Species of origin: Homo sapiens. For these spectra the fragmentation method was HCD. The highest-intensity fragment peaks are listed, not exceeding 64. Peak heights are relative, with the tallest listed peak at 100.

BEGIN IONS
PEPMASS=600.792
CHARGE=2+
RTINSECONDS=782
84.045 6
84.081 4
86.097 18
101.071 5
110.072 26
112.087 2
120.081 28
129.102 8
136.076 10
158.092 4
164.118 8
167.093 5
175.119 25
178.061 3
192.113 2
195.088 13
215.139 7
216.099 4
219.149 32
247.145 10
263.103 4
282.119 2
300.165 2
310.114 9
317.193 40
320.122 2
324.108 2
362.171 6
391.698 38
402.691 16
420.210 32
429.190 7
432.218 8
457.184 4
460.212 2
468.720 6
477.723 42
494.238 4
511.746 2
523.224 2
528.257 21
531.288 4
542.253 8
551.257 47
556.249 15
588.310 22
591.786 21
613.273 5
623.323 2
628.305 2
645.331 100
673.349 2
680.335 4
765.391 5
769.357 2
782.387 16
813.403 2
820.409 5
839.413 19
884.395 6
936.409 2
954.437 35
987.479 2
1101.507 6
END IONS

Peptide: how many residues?
It has 12 residues.

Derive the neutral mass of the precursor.
1199.569 Da, calculated as (m/z − 1.00728) × 2.

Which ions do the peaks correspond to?
175.119  y1 +R
317.193  y3 +AA
432.218  y4 +D
531.288  y5 +V
588.310  y6 +G
645.331  y7 +G
782.387  y8 +H
391.698  y8^2
839.413  y9 +G
420.210  y9^2
954.437  y10 +D
477.723  y10^2
1101.507  y11 +F
551.257  y11^2
247.145  b2 +VF
362.171  b3 +D
556.249  b5 +GH
613.273  b6 +G
769.357  b8 +GV
884.395  b9 +D
158.092  y1-17
300.165  y3-17
628.305  y7-17
468.720  y10-18^2
542.253  y11-18^2
219.149  a2
528.257  a5
591.786  parent-18^2
167.093  int GH-28
195.088  int GH
263.103  int FD
310.114  int DGH
320.122  int FDG
457.184  int FDGH
110.072  immonium H
112.087  immonium R-17
120.081  immonium F

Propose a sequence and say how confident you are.
VFDGHGGVDAAR
Reliability: secure

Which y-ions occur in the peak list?
y1, y3, y4, y5, y6, y7, y8, y9, y10 and y11.

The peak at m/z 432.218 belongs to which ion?
The peak at m/z 432.218 is the ion y4, which here means the last 4 residues (DAAR), charge 1+.